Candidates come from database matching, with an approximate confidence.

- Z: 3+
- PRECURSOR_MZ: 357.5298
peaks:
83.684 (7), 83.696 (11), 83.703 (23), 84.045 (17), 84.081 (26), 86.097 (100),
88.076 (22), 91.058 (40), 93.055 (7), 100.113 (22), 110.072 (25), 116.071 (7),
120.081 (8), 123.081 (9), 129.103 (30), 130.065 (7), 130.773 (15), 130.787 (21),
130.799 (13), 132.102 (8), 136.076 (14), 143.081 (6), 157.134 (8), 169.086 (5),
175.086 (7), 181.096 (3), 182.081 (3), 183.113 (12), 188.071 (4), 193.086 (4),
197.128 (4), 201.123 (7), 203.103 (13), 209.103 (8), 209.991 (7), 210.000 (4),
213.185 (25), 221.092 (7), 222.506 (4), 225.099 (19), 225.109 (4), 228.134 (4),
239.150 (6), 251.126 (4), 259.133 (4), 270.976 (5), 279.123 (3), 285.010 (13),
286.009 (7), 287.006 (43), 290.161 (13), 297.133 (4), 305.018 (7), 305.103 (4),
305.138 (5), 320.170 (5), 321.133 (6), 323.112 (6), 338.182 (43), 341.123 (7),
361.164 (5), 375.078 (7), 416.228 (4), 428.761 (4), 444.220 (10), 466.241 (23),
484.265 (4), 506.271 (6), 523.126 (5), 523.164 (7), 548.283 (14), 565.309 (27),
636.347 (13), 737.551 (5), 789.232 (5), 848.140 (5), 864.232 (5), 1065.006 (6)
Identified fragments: 84.045 = immonium Q-NH3, 86.097 = immonium L/I, 110.072 = immonium H, 136.076 = immonium Y, 182.081 = y1, 225.099 = b2, 225.109 = y3-NH3 2+, 320.170 = b3-H2O, 338.182 = b3, 466.241 = y3, 506.271 = b5, 548.283 = y4-NH3, 565.309 = y4, 636.347 = y5
Possible identities:
1. HSLPAVRQY	high
Molecular formula: C48H75N15O13
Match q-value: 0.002
Protein match: 26S proteasome non-ATPase regulatory subunit 6 (PSMD6, Q15008)
Residues: 251-259
Precursor neutral mass: 1069.568 Da
Order taken from the database: H1-S2, R7-Q8

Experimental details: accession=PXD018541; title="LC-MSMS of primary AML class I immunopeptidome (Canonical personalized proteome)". Sampled organism(s): Homo sapiens. The sample: material: leukemic blasts; clinical group: acute myeloid leukemia; extract: MHC class I peptides. These peptides were analyzed without prior protease digestion. The mass spectrometer used for acquisition was Q Exactive HF.